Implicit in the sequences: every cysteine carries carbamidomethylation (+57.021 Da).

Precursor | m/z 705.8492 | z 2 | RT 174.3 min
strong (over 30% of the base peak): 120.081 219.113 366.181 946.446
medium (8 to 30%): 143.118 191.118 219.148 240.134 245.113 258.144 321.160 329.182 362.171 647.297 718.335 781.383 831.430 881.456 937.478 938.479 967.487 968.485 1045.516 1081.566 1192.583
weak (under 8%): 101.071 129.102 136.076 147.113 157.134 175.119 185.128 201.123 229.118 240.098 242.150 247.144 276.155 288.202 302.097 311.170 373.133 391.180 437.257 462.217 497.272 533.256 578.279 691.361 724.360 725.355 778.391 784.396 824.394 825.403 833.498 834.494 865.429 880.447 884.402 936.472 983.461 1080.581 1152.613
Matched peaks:
- y1, 147.113
- y2, 276.155
- y3, 391.180
- y4, 462.217
- y5, 533.256
- y6, 647.297
- y7, 718.335
- y9, 946.446
- y10, 1045.516
- y11, 1192.583
- b2, 219.113
- b3, 366.181
- y1-H2O, 129.102
- y2-H2O, 258.144
- a2, 191.118
- internal LA-CO, 157.134
- internal LA, 185.128
- internal DL-CO, 201.123
- internal FV-CO, 219.148
- internal DL, 229.118
- internal FV, 247.144
- internal FVD, 362.171
- F immonium, 120.081
Peptide: FAFVDLANAADEK
Confidence: 99%
Other candidates: none
Modifications: none; Chemical formula: C64H95N15O21; Theoretical neutral mass: 1409.6827 Da; Mass error: +0.8 ppm; Share of listed intensity explained: 59%; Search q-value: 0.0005; Cleavage: one end was not made by the enzyme; Order not fixed by the main ion series: F1-A2, D5-L6

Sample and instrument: Sample conditions: organism: Synechococcus; treatment: cyanophage infection. Digestion of the proteins employed trypsin. Instrument used: Q Exactive. Fragmentation used: HCD.